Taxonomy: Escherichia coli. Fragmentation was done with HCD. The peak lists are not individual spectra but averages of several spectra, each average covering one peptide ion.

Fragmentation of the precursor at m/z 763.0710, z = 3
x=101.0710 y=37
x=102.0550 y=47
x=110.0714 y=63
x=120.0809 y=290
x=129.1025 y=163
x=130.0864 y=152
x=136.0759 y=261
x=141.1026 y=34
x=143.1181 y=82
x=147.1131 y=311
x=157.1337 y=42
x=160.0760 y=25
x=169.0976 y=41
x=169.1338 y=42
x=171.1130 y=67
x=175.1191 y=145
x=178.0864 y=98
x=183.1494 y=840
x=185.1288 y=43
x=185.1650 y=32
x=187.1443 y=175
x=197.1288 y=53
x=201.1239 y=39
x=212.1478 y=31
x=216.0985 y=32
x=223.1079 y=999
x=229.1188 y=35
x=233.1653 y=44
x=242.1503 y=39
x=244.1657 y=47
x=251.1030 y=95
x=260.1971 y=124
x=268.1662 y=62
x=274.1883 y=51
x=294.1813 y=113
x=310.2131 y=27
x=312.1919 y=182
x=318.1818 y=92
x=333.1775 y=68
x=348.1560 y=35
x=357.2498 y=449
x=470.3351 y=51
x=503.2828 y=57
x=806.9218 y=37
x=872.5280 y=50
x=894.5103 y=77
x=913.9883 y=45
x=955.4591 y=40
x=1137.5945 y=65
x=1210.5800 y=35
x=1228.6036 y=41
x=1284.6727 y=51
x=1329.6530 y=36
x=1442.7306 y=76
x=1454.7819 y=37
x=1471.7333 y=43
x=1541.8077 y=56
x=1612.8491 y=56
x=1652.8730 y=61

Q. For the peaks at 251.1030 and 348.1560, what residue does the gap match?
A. The distance between the peaks is 97.0530, which fits the residue mass of proline (P), 97.0528.

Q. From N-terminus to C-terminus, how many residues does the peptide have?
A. Length: 21 residues.

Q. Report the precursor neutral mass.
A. In daltons, 2286.191, from (m/z − 1.00728) × 3.

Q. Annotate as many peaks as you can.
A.
223.1079	a2
357.2498	y3
147.1131	y1
120.0809	immonium F
136.0759	immonium Y
312.1919	int. PIT
129.1025	y1-18
130.0864	y1-17
260.1971	y2
294.1813	int. PIT-18
251.1030	b2
318.1818	int. GLF
143.1181	int. GL-28
171.1130	int. GL
1137.5945	y10
1612.8491	y15
1541.8077	y14
470.3351	y4
1284.6727	y11
872.5280	y8
913.9883	y17^2+
185.1288	int. IA
157.1337	int. IA-28
169.0976	int. PA
806.9218	y15^2+
1454.7819	y13
348.1560	b3
141.1026	int. PA-28
216.0985	int. ASG

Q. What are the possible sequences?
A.
  SYPITIASGLFNEPASFLPLK + a sodium ion in place of a proton (+21.982 Da) (site open)	99%